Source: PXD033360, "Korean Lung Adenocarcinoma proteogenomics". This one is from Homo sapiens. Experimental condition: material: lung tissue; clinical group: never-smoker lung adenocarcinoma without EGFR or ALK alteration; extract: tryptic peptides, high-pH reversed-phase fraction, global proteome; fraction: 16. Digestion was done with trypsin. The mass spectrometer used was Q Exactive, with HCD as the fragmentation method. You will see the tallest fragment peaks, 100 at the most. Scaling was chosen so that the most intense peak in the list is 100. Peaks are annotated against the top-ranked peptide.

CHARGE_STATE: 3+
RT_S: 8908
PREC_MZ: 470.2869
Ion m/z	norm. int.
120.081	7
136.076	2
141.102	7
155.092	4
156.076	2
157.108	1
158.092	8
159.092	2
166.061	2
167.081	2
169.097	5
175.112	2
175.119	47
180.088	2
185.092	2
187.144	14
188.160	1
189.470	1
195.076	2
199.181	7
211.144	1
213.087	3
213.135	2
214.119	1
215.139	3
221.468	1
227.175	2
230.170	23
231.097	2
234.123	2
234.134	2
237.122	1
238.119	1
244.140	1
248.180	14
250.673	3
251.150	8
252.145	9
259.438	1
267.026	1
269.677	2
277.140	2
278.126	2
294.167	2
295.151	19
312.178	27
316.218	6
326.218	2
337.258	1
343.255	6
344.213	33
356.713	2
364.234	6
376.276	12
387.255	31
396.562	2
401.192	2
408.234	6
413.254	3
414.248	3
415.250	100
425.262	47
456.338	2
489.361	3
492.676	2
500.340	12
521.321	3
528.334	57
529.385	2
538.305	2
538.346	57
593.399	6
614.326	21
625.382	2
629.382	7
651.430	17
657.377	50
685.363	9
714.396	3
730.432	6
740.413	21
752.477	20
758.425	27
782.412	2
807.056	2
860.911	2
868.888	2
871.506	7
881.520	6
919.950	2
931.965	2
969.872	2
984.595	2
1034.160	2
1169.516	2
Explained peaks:
| m/z | ion |
|---|---|
| 157.11 | y1-18 |
| 158.09 | y1-17 |
| 175.12 | y1 |
| 187.14 | int(TL-28) |
| 199.18 | int(LL-28) |
| 213.09 | int(ET-18) |
| 213.14 | y3(2+) |
| 215.14 | int(TL) |
| 227.18 | int(LL) |
| 230.17 | whole tag |
| 231.10 | int(ET) |
| 251.15 | int(IH) |
| 269.68 | y4(2+) |
| 294.17 | y2-18 |
| 295.15 | y2-17 |
| 312.18 | y2 |
| 316.22 | a1 |
| 326.22 | y5(2+) |
| 344.21 | b1 |
| 364.23 | int(LIH) |
| 387.26 | a2 |
| 408.23 | y3-17 |
| 415.25 | b2 |
| 425.26 | y3 |
| 500.34 | a3 |
| 521.32 | y4-17 |
| 528.33 | b3 |
| 538.35 | y4 |
| 629.38 | a4 |
| 651.43 | y5 |
| 657.38 | b4 |
| 730.43 | a5 |
| 740.41 | b5-18 |
| 752.48 | y6 |
| 758.43 | b5 |
| 871.51 | b6 |
| 881.52 | y7 |
| 984.60 | b7 |
Shortlist:
* [+229.1629]-NALETLLIHR | 99%
Mods: a TMT 6/10/11-plex tag on the N-terminus; Elemental formula: C60[13C]4H110N17[15N]O17; Monoisotopic mass: 1407.8401 Da; Cleavages seen: 9 of 9; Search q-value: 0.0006; Protein's organism: Homo sapiens; Observed mass: 1407.839 Da; Order not shown by the fragments: none